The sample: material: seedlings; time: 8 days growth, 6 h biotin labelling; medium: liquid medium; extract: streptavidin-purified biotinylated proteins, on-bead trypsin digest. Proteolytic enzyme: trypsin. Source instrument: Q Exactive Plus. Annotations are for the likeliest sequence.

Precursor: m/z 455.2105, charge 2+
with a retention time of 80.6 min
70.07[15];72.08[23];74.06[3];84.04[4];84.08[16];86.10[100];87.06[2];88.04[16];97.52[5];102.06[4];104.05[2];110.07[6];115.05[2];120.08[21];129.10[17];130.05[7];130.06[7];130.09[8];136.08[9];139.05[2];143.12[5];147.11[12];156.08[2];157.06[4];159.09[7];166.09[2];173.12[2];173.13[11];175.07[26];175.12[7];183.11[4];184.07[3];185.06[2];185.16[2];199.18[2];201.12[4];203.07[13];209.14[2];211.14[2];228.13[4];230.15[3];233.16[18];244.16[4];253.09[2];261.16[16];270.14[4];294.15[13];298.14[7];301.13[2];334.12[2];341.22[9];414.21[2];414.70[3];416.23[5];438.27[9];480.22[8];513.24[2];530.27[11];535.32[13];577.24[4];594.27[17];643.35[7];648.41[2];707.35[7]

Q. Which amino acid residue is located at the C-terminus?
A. Lysine, i.e. K.

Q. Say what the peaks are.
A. y1 = 147.11 | y2 = 294.15 | y3 = 480.22 | y4 = 594.27 | y5 = 707.35 | b2 = 203.07 | y1-H2O = 129.10 | y1-NH3 = 130.09 | y2-CH4SO = 230.15 | y3-CH4SO = 416.23 | y4-CH4SO = 530.27 | y4-NH3 = 577.24 | y5-CH4SO = 643.35 | b2-H2O = 185.06 | b3-H2O = 298.14 | a1 = 88.04 | a2 = 175.07 | int(SL-CO) = 173.13 | int(SL-H2O) = 183.11 | int(SL) = 201.12 | int(LN) = 228.13 | int(NW) = 301.13 | int(WM(+15.99)) = 334.12 | int(LNW) = 414.21 | immonium K-NH3 = 84.08 | immonium L/I = 86.10 | immonium N = 87.06 | immonium M = 104.05 | immonium W = 159.09

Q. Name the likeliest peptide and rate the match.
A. DSLNWM(+15.99)K
How sure: 0.99
Probably mixed in: IFLPPPPK (2+, m/z 454.78): y2 = 244.16 | b2 = 261.16 | y3 = 341.22 | y4 = 438.27 | y5 = 535.32 | y6 = 648.41